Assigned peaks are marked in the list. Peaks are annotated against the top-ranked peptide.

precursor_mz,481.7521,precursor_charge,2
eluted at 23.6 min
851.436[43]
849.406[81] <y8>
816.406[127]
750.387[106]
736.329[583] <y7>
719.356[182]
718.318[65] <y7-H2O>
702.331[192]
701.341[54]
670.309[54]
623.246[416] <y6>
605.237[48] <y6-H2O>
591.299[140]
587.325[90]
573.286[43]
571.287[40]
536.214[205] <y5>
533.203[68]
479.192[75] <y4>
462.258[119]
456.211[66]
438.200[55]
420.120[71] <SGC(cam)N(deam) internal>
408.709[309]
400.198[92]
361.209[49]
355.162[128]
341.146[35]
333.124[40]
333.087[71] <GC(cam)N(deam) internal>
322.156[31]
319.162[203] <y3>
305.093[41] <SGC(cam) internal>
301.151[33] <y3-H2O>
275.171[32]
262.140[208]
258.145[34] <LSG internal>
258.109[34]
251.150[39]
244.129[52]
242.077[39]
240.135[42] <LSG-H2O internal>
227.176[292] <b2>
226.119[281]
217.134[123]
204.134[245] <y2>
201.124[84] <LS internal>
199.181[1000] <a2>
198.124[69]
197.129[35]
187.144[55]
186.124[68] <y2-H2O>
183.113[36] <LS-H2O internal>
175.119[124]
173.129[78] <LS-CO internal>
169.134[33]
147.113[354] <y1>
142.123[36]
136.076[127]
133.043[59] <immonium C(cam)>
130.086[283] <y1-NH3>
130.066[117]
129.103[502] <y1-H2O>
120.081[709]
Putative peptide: IILSGC(cam)N(deam)GK
Confidence: almost certain
Mods: carbamidomethylation on C6 and deamidation on N7 | Formula: C40H71N11O14S | Monoisotopic mass: 961.4903 Da | Precursor error: -0.6 ppm | Intensity explained: 54% | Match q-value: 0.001 | Order taken from the database: none

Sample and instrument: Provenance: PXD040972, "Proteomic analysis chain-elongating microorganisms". Sample conditions: organism: Clostridium kluyveri-dominated enrichment culture; material: cell pellet; medium: mineral medium. Cleavage enzyme: trypsin. Data were collected with HCD fragmentation on Q Exactive.